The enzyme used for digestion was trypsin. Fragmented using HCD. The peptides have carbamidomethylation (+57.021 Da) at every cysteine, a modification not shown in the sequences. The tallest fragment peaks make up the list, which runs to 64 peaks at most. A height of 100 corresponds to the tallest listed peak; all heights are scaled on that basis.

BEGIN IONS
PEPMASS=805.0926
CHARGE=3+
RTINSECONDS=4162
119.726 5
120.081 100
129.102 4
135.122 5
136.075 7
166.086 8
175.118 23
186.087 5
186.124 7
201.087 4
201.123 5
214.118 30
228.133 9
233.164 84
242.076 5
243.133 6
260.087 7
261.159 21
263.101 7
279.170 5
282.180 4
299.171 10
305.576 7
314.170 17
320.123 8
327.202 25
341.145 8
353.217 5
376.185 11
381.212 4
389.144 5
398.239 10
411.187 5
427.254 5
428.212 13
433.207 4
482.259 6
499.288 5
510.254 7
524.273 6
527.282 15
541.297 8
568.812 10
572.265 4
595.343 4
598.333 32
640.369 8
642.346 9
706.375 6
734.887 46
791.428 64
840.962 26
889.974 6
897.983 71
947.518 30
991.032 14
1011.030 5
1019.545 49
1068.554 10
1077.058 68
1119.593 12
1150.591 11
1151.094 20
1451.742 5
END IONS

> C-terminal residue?
Arginine, symbol R.

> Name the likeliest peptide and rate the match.
1. LFDGSVNVLGQFPAVRDFLYR - 99%

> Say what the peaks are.
F immonium	120.08
a2+	233.16
y15++	897.98
y19++	1077.06
y13++	791.43
y18++	1019.55
y12++	734.89
y4+	598.33
y16++	947.52
internal VN	214.12
y14++	840.96
internal NVL	327.20
y1+	175.12
b2+	261.16
y20++ 13C	1151.09
y17++	991.03
y9-NH3+	1119.59
y20++	1150.59
b3+	376.19
y19-NH3++	1068.55
internal VLGQ	398.24
internal LGQ	299.17
y9++	568.81
y10++	642.35
internal FDG	320.12
internal DGS	260.09
internal FD	263.10
Y immonium	136.08
internal VN-CO	186.12
y11++	706.38
internal DGS-H2O	242.08
internal GQ	186.09
y18-NH3++	1011.03
y12-NH3+	1451.74
b4+	433.21

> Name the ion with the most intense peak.
The signal at m/z 120.081 corresponds to F immonium, namely the immonium ion of phenylalanine.

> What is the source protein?
Collagen alpha-3(VI) chain (Col6a3, E9PWQ3), residues 840 to 860.

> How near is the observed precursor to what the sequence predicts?
Calculation gives m/z 805.0936, hence an error of -1.3 ppm.

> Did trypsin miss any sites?
Yes, 1: after R16.